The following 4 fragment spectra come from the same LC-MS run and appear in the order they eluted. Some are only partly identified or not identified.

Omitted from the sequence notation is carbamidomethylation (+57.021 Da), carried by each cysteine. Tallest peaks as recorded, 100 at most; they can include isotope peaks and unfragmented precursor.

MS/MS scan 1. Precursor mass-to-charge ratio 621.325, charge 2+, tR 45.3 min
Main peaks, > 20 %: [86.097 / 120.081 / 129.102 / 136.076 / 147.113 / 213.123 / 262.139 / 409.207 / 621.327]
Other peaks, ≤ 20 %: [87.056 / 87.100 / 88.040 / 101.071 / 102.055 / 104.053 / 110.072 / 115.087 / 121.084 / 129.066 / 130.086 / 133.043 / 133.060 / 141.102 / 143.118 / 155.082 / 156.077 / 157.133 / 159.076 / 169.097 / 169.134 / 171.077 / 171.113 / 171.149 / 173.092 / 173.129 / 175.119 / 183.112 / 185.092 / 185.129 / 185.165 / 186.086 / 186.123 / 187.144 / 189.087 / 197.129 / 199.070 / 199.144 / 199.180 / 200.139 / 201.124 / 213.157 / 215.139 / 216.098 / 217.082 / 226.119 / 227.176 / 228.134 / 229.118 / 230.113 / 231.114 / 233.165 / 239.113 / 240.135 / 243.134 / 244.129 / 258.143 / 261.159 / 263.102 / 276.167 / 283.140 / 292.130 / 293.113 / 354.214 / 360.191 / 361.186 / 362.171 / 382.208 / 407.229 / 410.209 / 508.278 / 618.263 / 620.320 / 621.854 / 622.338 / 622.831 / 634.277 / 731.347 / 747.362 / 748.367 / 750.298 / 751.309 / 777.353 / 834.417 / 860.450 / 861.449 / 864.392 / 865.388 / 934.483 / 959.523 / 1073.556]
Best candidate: PANVLISADGER (medium)
Peaks accounted for: y(1) 175.119, y(3) 361.186, y(6) 634.277, y(7) 747.362, y(8) 860.450, y(9) 959.523, y(10) 1073.556, b(2) 169.097, b(3) 283.140, b(4) 382.208, a(2) 141.102, a(4) 354.214, prec++ 621.327, imm(L/I) 86.097, imm(N) 87.056, imm(D) 88.040, imm(E) 102.055, imm(L/I) isotope 87.100, y(7) isotope 748.367, y(8) isotope 861.449

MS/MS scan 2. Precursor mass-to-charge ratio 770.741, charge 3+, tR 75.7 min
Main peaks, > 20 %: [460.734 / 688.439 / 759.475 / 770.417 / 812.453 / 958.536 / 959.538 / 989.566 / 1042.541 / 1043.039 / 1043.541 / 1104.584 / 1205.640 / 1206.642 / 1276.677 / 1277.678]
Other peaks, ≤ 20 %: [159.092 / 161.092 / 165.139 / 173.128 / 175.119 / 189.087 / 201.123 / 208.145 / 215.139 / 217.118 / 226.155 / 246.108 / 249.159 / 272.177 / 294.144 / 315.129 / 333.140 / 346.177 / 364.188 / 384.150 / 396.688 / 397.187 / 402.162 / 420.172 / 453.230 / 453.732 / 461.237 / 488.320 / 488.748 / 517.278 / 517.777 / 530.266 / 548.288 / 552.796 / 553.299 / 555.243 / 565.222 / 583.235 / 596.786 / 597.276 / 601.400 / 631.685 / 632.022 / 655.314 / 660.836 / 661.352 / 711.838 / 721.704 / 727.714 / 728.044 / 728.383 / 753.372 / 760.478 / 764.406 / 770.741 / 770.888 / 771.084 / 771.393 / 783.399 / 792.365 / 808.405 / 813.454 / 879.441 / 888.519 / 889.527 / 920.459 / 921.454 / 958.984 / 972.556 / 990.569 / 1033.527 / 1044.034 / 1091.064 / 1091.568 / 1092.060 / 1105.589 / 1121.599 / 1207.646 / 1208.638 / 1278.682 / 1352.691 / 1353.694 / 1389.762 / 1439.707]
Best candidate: KPPAPYEHLATDTEASLSLIR isolated at M+1 (high)
Theoretical neutral mass: 2308.2063 Da
Protein match: Uncharacterized protein (GL50803_0016507, A8BA49)
Organism: Giardia intestinalis
Order taken from the database: P3-E7, S18-I20
Peaks accounted for: y(1) 175.119, y(4) 488.320, y(5) 601.400, y(6) 688.439, y(7) 759.475, y(8) 888.519, y(9) 989.566, y(12) 1276.677, y(13) 1389.762, y(19)++ 1042.541, y(20)++ 1091.064, y(20)+++ 727.714, b(2) 226.155, b(7) 783.399, b(8) 920.459, b(8)++ 460.734, b(9)++ 517.278, b(10) 1104.584, b(10)++ 552.796, b(11) 1205.640, b(12)++ 660.836, b(2)-H2O 208.145, prec-H2O+++ 764.406, PPAPYE internal 655.314, b(8)++ isotope 461.237, b(9)++ isotope 517.777, b(10)++ isotope 553.299, y(20)+++ isotope 728.044, y(20)+++ 2nd isotope 728.383, y(7) isotope 760.478, y(8) isotope 889.527, b(8) isotope 921.454, y(9) isotope 990.569, y(19)++ isotope 1043.039, y(19)++ 2nd isotope 1043.541, y(19)++ 3rd isotope 1044.034, y(20)++ isotope 1091.568, y(20)++ 2nd isotope 1092.060, b(10) isotope 1105.589, b(11) isotope 1206.642, b(11) 2nd isotope 1207.646, y(12) isotope 1277.678, y(12) 2nd isotope 1278.682

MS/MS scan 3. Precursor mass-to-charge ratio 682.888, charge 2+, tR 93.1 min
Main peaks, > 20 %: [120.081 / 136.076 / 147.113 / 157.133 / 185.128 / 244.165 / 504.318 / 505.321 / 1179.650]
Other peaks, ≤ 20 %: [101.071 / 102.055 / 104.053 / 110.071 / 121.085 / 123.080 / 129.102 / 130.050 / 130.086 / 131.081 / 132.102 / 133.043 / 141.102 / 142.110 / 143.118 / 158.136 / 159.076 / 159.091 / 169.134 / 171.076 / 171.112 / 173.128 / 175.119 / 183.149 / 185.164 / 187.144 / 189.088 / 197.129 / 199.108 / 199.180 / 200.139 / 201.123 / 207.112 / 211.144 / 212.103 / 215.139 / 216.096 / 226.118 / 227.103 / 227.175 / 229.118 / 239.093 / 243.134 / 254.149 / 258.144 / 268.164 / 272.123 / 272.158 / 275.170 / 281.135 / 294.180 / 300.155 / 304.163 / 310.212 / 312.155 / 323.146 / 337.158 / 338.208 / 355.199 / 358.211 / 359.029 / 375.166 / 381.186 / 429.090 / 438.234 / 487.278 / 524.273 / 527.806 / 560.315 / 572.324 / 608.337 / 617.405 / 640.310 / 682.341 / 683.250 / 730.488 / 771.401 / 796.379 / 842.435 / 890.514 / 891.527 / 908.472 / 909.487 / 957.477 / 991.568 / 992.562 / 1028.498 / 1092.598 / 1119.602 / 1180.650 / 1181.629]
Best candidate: AISTTCLLPLFK isolated at M+1 (high)
Theoretical neutral mass: 1362.7581 Da
Protein match: Outer-arm dynein gamma (GL50803_0016804A, A0A644F2W2)
Organism: Giardia intestinalis
Order taken from the database: A1-I2, P9-L10
Peaks accounted for: y(1) 147.113, y(2) 294.180, y(4) 504.318, y(5) 617.405, y(6) 730.488, y(7) 890.514, y(8) 991.568, y(9) 1092.598, y(10) 1179.650, b(2) 185.128, b(3) 272.158, y(1)-H2O 129.102, y(1)-NH3 130.086, y(8)-H2O++ 487.278, b(3)-H2O 254.149, b(4)-H2O 355.199, b(8)-H2O 842.435, a(2) 157.133, a(3) 244.165, ST-H2O internal 171.076, IS-CO internal 173.128, LP-CO internal 183.149, ST internal 189.088, LL-CO internal 199.180, IS internal 201.123, LP internal 211.144, LL internal 227.175, PLF internal 358.211, TCL internal 375.166, imm(F) 120.081, imm(C(cam)) 133.043, imm(F) isotope 121.085, a(2) isotope 158.136, y(4) isotope 505.321, y(10) isotope 1180.650

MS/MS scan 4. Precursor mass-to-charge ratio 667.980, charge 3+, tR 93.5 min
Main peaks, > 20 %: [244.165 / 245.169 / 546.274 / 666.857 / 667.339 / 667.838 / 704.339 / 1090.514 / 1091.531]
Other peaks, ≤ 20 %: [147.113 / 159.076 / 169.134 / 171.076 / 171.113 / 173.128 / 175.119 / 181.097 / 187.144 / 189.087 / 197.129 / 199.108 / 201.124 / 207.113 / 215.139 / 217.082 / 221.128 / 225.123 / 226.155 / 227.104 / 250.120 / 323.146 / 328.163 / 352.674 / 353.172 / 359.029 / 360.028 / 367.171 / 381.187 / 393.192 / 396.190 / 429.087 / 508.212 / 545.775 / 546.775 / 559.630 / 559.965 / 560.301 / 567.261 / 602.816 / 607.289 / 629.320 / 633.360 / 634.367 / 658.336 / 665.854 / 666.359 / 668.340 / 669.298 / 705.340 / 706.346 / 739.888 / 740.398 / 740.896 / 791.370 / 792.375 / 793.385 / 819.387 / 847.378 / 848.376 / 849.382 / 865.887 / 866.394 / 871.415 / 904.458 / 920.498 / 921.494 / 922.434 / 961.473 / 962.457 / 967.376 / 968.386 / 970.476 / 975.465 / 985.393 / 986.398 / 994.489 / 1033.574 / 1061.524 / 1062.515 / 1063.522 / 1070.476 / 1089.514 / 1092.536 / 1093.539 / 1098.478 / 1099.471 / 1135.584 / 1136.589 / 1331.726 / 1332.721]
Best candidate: SALSCEDLSLLSPVDMSR with a sodium ion in place of a proton (+21.982 Da) (unlocalised) (fairly high)
Protein match: Uncharacterized protein (GL50803_009183, A8BEW2)
Organism: Giardia intestinalis
Peaks accounted for: y(1) 175.119, y(3) 393.192, y(4) 508.212, y(5) 607.289, y(6) 704.339, y(6)++ 352.674, y(7) 791.370, y(7)++ 396.190, y(8) 904.458, y(15)++ 865.887, y(16)++ 922.434, b(2) 159.076, b(9) 985.393, b(10) 1098.478, y(12)-NH3++ 658.336, b(9)-H2O 967.376, a(3) 244.165, a(10) 1070.476, a(3) isotope 245.169, y(6)++ isotope 353.172, y(6) isotope 705.340, y(6) 2nd isotope 706.346, y(7) isotope 792.375, y(7) 2nd isotope 793.385, y(15)++ isotope 866.394, b(9)-H2O isotope 968.386, b(9) isotope 986.398

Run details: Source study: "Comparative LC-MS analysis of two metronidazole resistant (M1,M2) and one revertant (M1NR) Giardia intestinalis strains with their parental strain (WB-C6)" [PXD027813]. The sample was prepared from Giardia lamblia ATCC 50803. Recorded for this sample: material: trophozoite cells; medium: TYI-S-33; strain: WB-C6; genotype: parental, metronidazole sensitive. The protein sample was treated with trypsin for digestion. Note that the data were acquired on Q Exactive Plus with HCD fragmentation.